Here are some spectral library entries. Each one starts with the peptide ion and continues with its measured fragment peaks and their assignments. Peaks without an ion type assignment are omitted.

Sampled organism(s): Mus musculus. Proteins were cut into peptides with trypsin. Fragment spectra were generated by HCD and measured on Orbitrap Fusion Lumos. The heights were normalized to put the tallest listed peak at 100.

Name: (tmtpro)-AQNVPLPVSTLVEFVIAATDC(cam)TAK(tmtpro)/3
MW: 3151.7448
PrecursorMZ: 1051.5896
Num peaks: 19
197.129 11 internal VP
213.160 5 internal LV
215.140 5 internal TL
284.161 11 internal PVS
407.265 12 internal VPLP
451.320 24 y1
498.295 8 internal PVSTL
522.357 19 y2
618.353 22 b3
623.404 7 y3
689.429 12 a4
717.421 94 b4
783.435 20 y4
898.464 17 y5
927.557 100 b6
999.509 23 y6
1070.546 22 y7
1123.681 14 b8
1141.582 10 y8
Reliability: very high, 99%

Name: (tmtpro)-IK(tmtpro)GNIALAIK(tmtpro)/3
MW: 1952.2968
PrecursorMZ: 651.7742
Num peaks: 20
305.215 42 intact tag
390.306 15 a1
418.299 58 b1
425.805 8 b2++
451.321 100 y1
511.337 34 b4++
564.405 44 y2
567.878 31 b5++
603.398 60 b6++
635.443 36 y3
659.941 30 b7++
660.442 33 b7++ isotope
695.458 36 b8++
748.528 21 y4
751.997 10 b9++
752.503 10 b9++ isotope
768.509 12 y9++
819.560 14 y5
1205.787 9 b6
1389.908 9 b8
Reliability: very high, 99%

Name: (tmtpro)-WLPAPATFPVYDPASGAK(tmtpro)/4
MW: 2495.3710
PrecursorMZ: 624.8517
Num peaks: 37
120.081 29 F immonium
136.076 10 Y immonium
141.102 14 internal PA-CO
145.061 6 internal SG
159.092 9 W immonium
169.097 24 internal PA
169.134 26 internal PV-CO
197.129 23 internal PV
238.119 6 internal PAS-H2O
252.135 41 internal PAT-H2O
256.130 6 internal PAS
270.146 13 internal PAT
279.098 6 internal YD
305.215 10 intact tag
360.192 7 internal PVY
408.749 10 y6-H2O++
417.215 6 internal PATF
417.755 13 y6++
451.321 78 y1
463.299 8 a1
475.220 39 internal PVYD
491.295 35 b1
522.358 29 y2
579.380 41 y3
604.379 96 b2
666.412 44 y4
701.432 5 b3
737.451 12 y5
744.476 12 a4
772.470 100 b4
816.492 6 y6-H2O
834.503 33 y6
940.563 6 b6
949.528 5 y7
1023.596 12 b7-H2O
1041.605 6 b7
1188.677 6 b8
Reliability: very high, 99%

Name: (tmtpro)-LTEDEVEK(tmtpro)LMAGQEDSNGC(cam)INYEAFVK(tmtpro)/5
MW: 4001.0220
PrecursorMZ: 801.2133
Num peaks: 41
102.055 9 E immonium
120.081 28 F immonium
136.076 17 Y immonium
186.087 4 internal GQ
191.118 5 internal AF-CO
219.113 4 internal AF
229.119 4 internal EV
245.077 8 internal ED
250.118 5 internal NY-CO
278.114 5 internal NY
293.113 3 internal YE
305.214 20 intact tag
407.155 5 internal NYE
418.299 14 b1
451.320 100 y1
519.346 8 b2
546.394 4 internal K(tmtpro)L
550.389 58 y2
562.352 24 internal EK(tmtpro)
648.388 15 b3
661.421 5 internal VEK(tmtpro)
675.438 6 internal EK(tmtpro)L
697.457 34 y3
763.415 29 b4
767.936 3 b8-H2O++
768.495 26 y4
776.940 88 b8++
824.474 3 b9-H2O++
833.482 57 b9++
892.459 67 b5
897.538 12 y5
899.002 37 b10++
934.522 31 b11++
963.030 10 b12++
991.526 9 b6
1027.058 8 b13++
1060.600 6 y6
1091.579 6 b14++
1120.570 7 b7
1149.093 7 b15++
1174.637 6 y7
Reliability: very high, 99%

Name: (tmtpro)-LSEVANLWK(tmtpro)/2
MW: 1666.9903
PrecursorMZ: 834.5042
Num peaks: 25
159.091 7 W immonium
305.214 63 intact tag
390.304 48 a1
418.299 100 b1
451.320 82 y1
505.330 17 b2
606.376 9 a3
616.365 6 b3-H2O
634.373 55 b3
637.400 55 y2
705.446 7 a4
733.442 40 b4
750.484 17 y3
804.480 33 b5
825.990 10 parent-NH3++
864.530 20 y4
890.530 10 a6
918.522 71 b6
935.564 26 y5
1003.609 10 a7
1031.607 47 b7
1034.631 8 y6
1189.688 6 a8
1217.684 11 b8
1250.708 10 y8
Reliability: very high, 99%

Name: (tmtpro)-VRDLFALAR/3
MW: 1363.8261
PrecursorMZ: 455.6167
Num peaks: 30
112.087 15 R-NH3 immonium
120.081 38 F immonium
158.093 28 y1-NH3
175.119 100 y1
185.129 8 internal AL
219.113 5 internal FA
229.130 25 y2-NH3
246.156 17 y2
280.696 9 b2++
305.215 14 intact tag
329.696 5 b3-NH3++
332.198 7 internal LFA
338.209 27 b3++
342.214 8 y3-NH3
359.240 17 y3
394.752 6 b4++
404.284 15 b1
430.278 53 y4
468.287 14 b5++
503.805 44 b6++
543.358 6 b2-NH3
560.349 25 b7++
577.347 46 y5
658.386 51 b3-NH3
690.431 45 y6
771.470 12 b4-NH3
805.458 34 y7
935.571 9 b5
944.533 28 y8-NH3
1006.604 16 b6
Reliability: very high, 99%